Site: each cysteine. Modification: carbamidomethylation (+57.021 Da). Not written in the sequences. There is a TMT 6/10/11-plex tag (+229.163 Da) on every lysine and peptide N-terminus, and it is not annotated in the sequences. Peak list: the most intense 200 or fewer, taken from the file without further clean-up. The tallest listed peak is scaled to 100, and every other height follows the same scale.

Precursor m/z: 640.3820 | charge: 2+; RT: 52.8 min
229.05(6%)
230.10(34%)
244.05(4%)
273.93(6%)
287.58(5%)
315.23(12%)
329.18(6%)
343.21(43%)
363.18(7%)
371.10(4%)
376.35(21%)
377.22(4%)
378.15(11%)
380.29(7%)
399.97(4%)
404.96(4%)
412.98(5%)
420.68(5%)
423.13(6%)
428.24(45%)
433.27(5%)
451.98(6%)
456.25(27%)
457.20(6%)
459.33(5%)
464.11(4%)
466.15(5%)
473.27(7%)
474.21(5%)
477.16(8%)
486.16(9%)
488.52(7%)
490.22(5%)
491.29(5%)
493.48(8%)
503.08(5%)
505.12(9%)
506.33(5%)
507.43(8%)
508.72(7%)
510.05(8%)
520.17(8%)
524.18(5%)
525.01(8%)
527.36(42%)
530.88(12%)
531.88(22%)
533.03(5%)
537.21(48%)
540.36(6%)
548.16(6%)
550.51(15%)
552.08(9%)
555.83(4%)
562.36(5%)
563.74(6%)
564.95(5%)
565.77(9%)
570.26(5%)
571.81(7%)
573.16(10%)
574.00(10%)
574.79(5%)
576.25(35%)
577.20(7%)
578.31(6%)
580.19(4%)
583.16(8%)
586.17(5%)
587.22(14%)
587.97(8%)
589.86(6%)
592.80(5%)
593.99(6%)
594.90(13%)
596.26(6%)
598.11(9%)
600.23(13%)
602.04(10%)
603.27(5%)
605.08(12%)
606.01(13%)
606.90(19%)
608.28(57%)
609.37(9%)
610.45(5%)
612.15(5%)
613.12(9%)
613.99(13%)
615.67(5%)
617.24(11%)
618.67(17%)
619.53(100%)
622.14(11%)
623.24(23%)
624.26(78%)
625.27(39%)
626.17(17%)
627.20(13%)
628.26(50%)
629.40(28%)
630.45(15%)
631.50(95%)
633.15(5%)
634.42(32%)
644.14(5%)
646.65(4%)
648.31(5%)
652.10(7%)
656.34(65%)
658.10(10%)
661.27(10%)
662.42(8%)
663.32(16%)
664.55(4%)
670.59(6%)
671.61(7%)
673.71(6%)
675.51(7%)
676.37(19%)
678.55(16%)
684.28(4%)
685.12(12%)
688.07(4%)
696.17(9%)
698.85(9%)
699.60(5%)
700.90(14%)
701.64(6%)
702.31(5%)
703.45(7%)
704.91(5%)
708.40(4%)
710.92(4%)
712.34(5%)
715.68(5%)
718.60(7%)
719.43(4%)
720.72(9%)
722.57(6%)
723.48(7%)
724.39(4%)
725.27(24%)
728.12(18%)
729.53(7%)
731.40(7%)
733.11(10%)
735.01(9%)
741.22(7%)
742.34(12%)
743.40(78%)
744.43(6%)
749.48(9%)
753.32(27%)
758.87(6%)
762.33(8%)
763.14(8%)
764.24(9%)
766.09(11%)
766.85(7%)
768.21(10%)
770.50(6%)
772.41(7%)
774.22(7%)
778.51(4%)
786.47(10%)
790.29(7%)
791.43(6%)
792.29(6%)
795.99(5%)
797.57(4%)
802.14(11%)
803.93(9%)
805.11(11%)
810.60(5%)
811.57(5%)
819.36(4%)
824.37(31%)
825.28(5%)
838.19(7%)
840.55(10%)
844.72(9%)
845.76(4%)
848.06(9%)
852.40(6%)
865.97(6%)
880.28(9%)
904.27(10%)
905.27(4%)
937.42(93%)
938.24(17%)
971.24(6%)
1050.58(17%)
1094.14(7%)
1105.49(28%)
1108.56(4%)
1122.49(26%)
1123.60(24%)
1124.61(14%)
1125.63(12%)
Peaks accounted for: 229.05 [y2-NH3]; 315.23 [a1]; 343.21 [b1 or y3]; 423.13 [y4-NH3]; 428.24 [a2]; 456.25 [b2]; 457.20 [b2 isotope]; 520.17 [y5-NH3]; 527.36 [b3]; 537.21 [y5]; 624.26 [y6]; 625.27 [y6 isotope]; 631.50 [parent-H2O^2]; 656.34 [b4]; 743.40 [b5]; 744.43 [b5 isotope]; 753.32 [y7]; 824.37 [y8]; 825.28 [y8 isotope]; 937.42 [y9]; 938.24 [y9 isotope]; 1105.49 [b9]
Top hit: ILAESPPPAR
Reliability: 99%
Mods: only the fixed ones
Formula: C55[13C]4H99N14[15N]O16
Mass error: -0.3 ppm
Share of listed intensity explained: 31%
Source protein: Tripartite motif-containing protein 72 (TRIM72, Q6ZMU5)
Protein positions: 251-260
Residues the ladder does not order: P6-A9

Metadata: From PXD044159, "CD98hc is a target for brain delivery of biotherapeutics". In terms of species, the sample is from Homo sapiens. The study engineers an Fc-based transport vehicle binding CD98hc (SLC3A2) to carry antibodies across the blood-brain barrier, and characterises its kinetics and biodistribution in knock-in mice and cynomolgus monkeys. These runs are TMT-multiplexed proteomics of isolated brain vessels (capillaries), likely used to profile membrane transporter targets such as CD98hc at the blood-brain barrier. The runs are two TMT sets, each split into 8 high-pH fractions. The digestion used trypsin. These are CID spectra acquired on Orbitrap Fusion. Fragment m/z values are accurate only to about 0.5.